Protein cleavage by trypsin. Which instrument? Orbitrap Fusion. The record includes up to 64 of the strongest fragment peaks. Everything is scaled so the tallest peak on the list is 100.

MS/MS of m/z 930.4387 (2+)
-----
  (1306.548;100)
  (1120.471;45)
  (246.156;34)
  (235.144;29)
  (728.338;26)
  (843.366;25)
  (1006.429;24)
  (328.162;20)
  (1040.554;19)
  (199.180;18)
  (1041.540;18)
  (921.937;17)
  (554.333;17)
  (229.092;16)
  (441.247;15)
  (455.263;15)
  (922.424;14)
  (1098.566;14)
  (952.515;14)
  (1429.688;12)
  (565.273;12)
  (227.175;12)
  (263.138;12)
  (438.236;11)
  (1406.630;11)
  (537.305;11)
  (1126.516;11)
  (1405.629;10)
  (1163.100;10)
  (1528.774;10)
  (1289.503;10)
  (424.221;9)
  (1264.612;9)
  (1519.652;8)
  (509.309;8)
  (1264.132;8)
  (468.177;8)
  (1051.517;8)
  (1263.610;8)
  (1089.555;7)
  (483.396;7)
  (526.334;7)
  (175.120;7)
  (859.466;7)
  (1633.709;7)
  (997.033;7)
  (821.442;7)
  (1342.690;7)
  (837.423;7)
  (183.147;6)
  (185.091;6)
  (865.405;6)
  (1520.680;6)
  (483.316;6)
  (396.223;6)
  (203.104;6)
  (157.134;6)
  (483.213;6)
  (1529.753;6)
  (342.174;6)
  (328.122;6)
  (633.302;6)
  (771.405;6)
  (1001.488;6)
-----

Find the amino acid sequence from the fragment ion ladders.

A precursor at m/z 930.4387 with charge 2+ means a neutral mass of 1858.863 Da.

y series, read from the C-terminus, beginning at water plus a proton (19.018):
y1 175.120: +156.102 = R
y2 246.156: +71.036 = A
y(n) 565.273: +319.117 = a gap, not read here
y(n) 728.338: +163.065 = Y
y(n) 843.366: +115.028 = D
y(n) 1006.429: +163.063 = Y
y(n) 1120.471: +114.042 = N
y(n) 1306.548: +186.077 = W
y(n) 1405.629: +99.081 = V
y(n) 1519.652: +114.023 = N
y(n) 1633.709: +114.057 = N
From the last y ion up to MH+: 226.16 = possibly L/I + L/I

Reading from the N-terminal end, the b series starts at a proton (1.007):
b2 227.175: +226.168 = possibly L/I + L/I
b4 455.263: +228.088 = possibly M + P, or N + N (order not shown)
b5 554.333: +99.070 = V

Combined: <226.168>NNVWNYDY<319.117>AR. These steps give only the mass of each gap.

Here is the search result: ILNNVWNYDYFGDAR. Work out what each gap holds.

The gap of 226.168 is IL, calculated 226.168.
The gap of 319.117 is FGD, calculated 319.117.
Calculated mass 1858.864 Da; observed 1858.863 Da.

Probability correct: 99%
Interpreted peaks:
- 175.120: y1
- 199.180: a2
- 227.175: b2
- 229.092: int(NN)
- 246.156: y2
- 328.162: int(NNV)
- 438.236: b4-NH3
- 441.247: int(LNNV)
- 455.263: b4
- 526.334: a5
- 537.305: b5-NH3
- 554.333: b5
- 565.273: y5
- 728.338: y6
- 837.423: b7-NH3
- 843.366: y7
- 921.937: p-NH3²⁺
- 1006.429: y8
- 1120.471: y9
- 1306.548: y10
- 1405.629: y11
- 1406.630: y11 isotope
- 1519.652: y12
- 1633.709: y13